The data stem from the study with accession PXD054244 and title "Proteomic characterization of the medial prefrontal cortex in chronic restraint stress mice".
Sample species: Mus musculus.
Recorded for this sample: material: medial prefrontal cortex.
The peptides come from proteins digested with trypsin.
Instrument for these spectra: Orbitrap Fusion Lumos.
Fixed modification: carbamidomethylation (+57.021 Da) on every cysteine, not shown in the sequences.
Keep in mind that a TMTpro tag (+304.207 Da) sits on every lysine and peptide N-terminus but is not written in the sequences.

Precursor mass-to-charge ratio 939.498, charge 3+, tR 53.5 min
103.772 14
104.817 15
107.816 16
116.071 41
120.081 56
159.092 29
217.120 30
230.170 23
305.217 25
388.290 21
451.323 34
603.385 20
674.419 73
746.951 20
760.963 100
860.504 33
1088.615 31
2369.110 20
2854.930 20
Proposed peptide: AGLGAWVEKPTEQDQFSFTP - probable
Elemental formula: C117[13C]14H196N26[15N]4O38; Calculated mass: 2815.4678 Da; Explained intensity: 71%; Cleavages seen: 7 of 19; From protein: Double-stranded RNA-specific editase 1 (Adarb1, Q91ZS8); Organism: Mus musculus; Stretches of unproven order: A1-G4, V7-E8, P10-F18
Peak labels: 116.071 [y1], 217.120 [y2], 603.385 [b4], 674.419 [b5], 860.504 [b6], 1088.615 [b8], 760.963 [b9^2], 120.081 [Imm-F], 159.092 [Imm-W], 305.217 [intact tag]